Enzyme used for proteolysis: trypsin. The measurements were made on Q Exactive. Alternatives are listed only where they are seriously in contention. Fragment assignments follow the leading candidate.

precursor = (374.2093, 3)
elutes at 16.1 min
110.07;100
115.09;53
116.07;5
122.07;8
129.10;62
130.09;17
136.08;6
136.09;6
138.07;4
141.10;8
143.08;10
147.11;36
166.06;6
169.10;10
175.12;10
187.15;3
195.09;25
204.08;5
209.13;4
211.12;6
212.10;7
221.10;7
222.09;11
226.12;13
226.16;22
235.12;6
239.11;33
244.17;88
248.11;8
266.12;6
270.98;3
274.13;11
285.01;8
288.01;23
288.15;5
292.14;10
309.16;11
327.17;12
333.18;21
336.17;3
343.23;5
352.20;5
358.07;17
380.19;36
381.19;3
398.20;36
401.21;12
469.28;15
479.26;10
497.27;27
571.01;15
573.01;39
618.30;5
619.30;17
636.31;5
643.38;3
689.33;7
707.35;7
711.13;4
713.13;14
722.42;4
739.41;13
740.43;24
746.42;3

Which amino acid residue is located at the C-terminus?
That is lysine (K).

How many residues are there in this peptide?
12 residues in total.

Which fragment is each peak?
147.11	y1 +K
244.17	y2 +P
343.23	y3 +V
643.38	y7
740.43	y8 +P
143.08	b2 +AA
381.19	b4 +TH
707.35	b8
129.10	y1-H2O
130.09	y1-NH3
226.16	y2-H2O
722.42	y8-H2O
226.12	b3-H2O
689.33	b8-H2O
115.09	a2
327.17	internal PAGT
336.17	internal THP
398.20	internal PAGTA
497.27	internal PAGTAV
110.07	H immonium

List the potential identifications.
AATHPAGTAVPK (prob. 0.99)

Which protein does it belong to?
Trans-2-enoyl-CoA reductase [NADH] (fabV, A0AA87NUI4, Treponema medium), residues 35 to 46.

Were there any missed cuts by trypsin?
None.